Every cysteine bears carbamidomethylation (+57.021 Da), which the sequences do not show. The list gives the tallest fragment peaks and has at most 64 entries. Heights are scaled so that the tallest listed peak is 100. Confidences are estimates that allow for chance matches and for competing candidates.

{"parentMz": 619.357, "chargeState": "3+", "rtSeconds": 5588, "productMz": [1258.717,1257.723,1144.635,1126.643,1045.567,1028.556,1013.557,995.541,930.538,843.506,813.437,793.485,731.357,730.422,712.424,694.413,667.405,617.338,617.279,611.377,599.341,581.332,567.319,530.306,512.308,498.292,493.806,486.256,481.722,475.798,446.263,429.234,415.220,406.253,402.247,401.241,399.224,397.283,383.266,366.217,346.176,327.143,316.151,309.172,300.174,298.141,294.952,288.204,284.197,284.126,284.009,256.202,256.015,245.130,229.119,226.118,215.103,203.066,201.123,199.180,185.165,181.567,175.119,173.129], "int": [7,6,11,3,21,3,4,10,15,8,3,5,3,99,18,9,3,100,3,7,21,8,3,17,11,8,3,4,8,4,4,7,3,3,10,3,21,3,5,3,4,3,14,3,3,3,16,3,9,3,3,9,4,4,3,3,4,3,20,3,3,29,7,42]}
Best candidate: TVDIK[Acetyl]IVDSILSQNLR
Chance of being right: 0.99
Also possible: none
Elemental formula: C81H142N22O27 | Monoisotopic mass: 1855.0415 Da | Explained intensity: 82% | Cleavages seen: 14 of 15 | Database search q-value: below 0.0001 | Species: Saccharomyces cerevisiae | Observed mass: 1855.049 Da
Interpreted peaks: 173.129 -> a2, 175.119 -> y1, 201.123 -> b2, 203.066 -> int. DS, 215.103 -> int. VD, 229.119 -> int. DI, 256.202 -> int. IK[Acetyl]-28, 284.197 -> int. IK[Acetyl], 288.204 -> y2, 298.141 -> b3-18, 300.174 -> b5(2+), 309.172 -> y5(2+), 316.151 -> b3, 383.266 -> int. K[Acetyl]IV, 397.283 -> int. IK[Acetyl]I, 399.224 -> int. DIK[Acetyl], 401.241 -> a4, 402.247 -> y3, 406.253 -> b7(2+), 415.220 -> int. IVDS, 429.234 -> b4, 498.292 -> int. VDIK[Acetyl], 512.308 -> int. DIK[Acetyl]I, 530.306 -> y4, 581.332 -> b5-18, 599.341 -> b5, 617.338 -> y5, 694.413 -> b6-18, 712.424 -> b6, 730.422 -> y6, 793.485 -> b7-18, 843.506 -> y7, 930.538 -> y8, 995.541 -> b9-18, 1013.557 -> b9, 1045.567 -> y9, 1126.643 -> b10, 1144.635 -> y10, 1257.723 -> y11, 1258.717 -> y11 M+1

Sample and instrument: Species sampled: Saccharomyces cerevisiae. The study measures how much alanine is wrongly incorporated into yeast proteins when cells express one of 57 alanine tRNAs with altered anticodons. Each strain carries a single-copy plasmid with one tRNA variant under doxycycline induction, and the proteome is analysed by LC-MS/MS to detect substitutions of the codon-specified amino acid by alanine. Conditions of this sample: material: cells; medium: medium lacking leucine and uracil. Protein digestion was performed with trypsin. For these measurements the instrument was Orbitrap Eclipse and fragmentation was done by HCD.